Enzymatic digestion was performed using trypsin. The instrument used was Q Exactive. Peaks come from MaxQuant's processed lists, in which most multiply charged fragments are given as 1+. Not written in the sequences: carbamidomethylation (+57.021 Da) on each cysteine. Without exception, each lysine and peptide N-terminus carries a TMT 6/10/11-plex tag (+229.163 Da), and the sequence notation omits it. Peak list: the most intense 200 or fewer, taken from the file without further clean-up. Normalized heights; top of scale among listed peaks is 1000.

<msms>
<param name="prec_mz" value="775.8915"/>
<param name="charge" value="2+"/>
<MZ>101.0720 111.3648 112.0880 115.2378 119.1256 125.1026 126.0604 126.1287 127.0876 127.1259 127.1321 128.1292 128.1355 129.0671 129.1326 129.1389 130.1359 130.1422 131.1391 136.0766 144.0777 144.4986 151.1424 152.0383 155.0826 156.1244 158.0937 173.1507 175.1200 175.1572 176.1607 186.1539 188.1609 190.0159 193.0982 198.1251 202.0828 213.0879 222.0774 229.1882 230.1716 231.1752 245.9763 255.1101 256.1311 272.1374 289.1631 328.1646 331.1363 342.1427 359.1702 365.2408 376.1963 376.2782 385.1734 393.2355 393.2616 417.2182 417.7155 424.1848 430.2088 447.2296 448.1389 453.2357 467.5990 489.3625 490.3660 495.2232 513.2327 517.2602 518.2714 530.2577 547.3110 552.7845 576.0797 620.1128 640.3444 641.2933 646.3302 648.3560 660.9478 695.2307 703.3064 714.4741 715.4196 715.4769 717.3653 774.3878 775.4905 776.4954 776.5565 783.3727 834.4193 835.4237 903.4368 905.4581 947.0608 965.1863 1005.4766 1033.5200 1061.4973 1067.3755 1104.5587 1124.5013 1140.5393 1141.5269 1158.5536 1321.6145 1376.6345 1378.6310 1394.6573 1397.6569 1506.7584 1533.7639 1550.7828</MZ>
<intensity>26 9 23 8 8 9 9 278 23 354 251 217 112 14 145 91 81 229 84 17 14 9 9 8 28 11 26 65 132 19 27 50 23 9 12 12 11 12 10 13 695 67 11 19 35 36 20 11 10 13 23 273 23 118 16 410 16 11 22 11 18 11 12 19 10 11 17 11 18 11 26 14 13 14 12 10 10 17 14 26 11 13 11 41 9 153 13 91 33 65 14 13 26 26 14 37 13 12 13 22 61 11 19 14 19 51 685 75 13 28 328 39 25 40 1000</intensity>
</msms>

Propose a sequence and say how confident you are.
YPGTEGAQAASNR
Est. probability: 99%

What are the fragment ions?
  101.0720 imm(Q)
  112.0880 imm(R-NH3)
  126.1287 reporter
  127.1259 reporter
  127.1321 reporter
  128.1292 reporter
  128.1355 reporter
  129.1326 reporter
  129.1389 reporter
  130.1359 reporter
  130.1422 reporter
  131.1391 reporter
  136.0766 imm(Y)
  158.0937 y1-NH3
  175.1200 y1
  230.1716 intact tag
  231.1752 intact tag iso1
  256.1311 internal PGT
  272.1374 y2-NH3
  289.1631 y2
  328.1646 internal GAQA
  359.1702 y3-NH3
  365.2408 a1
  376.1963 y3
  385.1734 internal PGTE
  393.2355 b1
  430.2088 y4-NH3
  447.2296 y4
  513.2327 internal PGTEGA
  518.2714 y5
  547.3110 b3
  646.3302 y6
  648.3560 b4
  717.3653 y7
  834.4193 b6
  835.4237 b6 iso1
  903.4368 y9
  905.4581 b7
  1033.5200 b8
  1061.4973 y11
  1104.5587 b9
  1140.5393 y12-H2O
  1141.5269 y12-NH3
  1158.5536 y12
  1550.7828 precursor

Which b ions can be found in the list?
b1, b3, b4, b6, b7, b8 and b9.

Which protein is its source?
Cell division coordinator CpoB (cpoB, Q0K7W7), residues 235 to 247.

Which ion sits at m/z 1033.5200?
The ion b8 accounts for m/z 1033.5200: the first 8 residues (YPGTEGAQ), charge 1+.